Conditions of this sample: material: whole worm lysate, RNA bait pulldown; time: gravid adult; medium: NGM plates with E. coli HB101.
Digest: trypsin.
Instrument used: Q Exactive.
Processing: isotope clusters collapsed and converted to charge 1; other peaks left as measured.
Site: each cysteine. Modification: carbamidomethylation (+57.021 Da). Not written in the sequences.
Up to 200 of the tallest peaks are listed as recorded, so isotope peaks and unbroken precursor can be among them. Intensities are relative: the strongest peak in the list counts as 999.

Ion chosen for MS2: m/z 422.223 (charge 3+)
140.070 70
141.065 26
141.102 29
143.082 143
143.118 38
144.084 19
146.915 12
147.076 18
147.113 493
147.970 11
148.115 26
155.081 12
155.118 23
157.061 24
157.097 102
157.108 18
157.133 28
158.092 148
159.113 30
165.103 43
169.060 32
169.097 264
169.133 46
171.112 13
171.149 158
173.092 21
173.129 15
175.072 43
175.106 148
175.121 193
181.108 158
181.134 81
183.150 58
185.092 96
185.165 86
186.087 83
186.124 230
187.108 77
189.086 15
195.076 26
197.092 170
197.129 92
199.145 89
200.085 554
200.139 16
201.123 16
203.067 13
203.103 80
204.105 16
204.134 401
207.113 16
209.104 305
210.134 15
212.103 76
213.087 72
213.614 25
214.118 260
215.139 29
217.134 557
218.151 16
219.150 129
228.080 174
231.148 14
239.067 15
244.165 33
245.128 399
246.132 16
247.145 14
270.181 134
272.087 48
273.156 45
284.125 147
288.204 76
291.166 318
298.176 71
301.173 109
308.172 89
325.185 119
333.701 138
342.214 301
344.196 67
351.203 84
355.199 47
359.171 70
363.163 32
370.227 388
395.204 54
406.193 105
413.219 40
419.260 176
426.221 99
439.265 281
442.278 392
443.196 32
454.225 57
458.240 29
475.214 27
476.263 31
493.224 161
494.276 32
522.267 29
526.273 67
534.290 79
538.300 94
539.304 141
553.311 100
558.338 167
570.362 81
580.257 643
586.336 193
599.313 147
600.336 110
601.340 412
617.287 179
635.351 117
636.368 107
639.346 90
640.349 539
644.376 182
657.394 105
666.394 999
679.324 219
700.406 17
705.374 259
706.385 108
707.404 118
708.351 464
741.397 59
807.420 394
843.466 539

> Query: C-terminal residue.
That is lysine (K).

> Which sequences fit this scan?
KVNPFVSSDSGK
Confidence: confident
Other possibilities: none in contention

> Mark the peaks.
147.113 y(1); 204.134 y(2); 291.166 y(3); 406.193 y(4); 493.224 y(5); 580.257 y(6); 679.324 y(7); 342.214 b(3); 439.265 b(4); 586.336 b(5); 186.124 y(2)-H2O; 187.108 y(2)-NH3; 273.156 y(3)-H2O; 475.214 y(5)-H2O; 325.185 b(3)-NH3; 558.338 a(5); 344.196 internal PFV; 359.171 internal NPF; 458.240 internal VNPF; 148.115 y(1) isotope

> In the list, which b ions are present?
b3, b4 and b5.

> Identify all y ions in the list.
y1, y2, y3, y4, y5, y6 and y7.